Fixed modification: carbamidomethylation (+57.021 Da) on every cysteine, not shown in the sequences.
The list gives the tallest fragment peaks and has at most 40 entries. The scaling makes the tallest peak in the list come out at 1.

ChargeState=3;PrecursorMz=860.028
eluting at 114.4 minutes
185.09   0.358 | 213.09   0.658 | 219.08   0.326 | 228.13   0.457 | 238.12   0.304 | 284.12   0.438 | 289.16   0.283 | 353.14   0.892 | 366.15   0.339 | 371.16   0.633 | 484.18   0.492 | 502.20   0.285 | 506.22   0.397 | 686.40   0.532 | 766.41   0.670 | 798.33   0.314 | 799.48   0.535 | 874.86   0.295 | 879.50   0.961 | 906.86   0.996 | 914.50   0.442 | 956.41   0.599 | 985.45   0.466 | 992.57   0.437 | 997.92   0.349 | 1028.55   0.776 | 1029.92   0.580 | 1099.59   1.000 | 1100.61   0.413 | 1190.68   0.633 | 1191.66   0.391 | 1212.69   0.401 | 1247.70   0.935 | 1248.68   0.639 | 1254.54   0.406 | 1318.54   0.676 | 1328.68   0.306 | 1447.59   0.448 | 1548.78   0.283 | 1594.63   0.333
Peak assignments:
* 985.45 = y(7)
* 1318.54 = y(10) +SMD
* 1447.59 = y(11) +E
* 1594.63 = y(12) +F
* 906.86 = y(14)^2+ +SM
* 956.41 = y(15)^2+ +V
* 1029.92 = y(16)^2+ +F
* 1254.54 = y(10)-CH4SO
* 874.86 = y(14)-CH4SO^2+
* 213.09 = b(2)-H2O
* 284.12 = b(3)-H2O
* 371.16 = b(4)-H2O
* 502.20 = b(5)-H2O
* 366.15 = SMF internal
Interpretation: ETASMFVSMFESMDNEYM[+15.9949]KER
Chance of being right: 85%
Mods: oxidation on M18
Calculated monoisotopic mass: 2577.0532 Da
Intensity explained: 35%
Backbone bonds with an ion: 7 of 20
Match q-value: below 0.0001
Taxon: Bacillus atrophaeus
Measured neutral mass: 2577.062 Da
Residues whose order the peaks leave open: E1-M5, S8-M9, S12-D14, N15-R21
Probable second peptide in the scan: INYDLANDLGNLLNR, 2+, precursor 859.45. Ions: b(2) 228.13, y(2) 289.16, b(4) 506.22, y(6) 686.40, y(7) 799.48, y(8) 914.50, y(9) 1028.55, y(10) 1099.59

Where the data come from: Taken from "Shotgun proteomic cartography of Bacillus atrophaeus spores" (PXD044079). The analysed material came from Bacillus atrophaeus ATCC 9372. Recorded for this sample: strain: ATCC 9372; material: spores; extract: SDS-PAGE single band, trypsin digest. The proteins had been digested by trypsin. These spectra were measured on Q Exactive HF.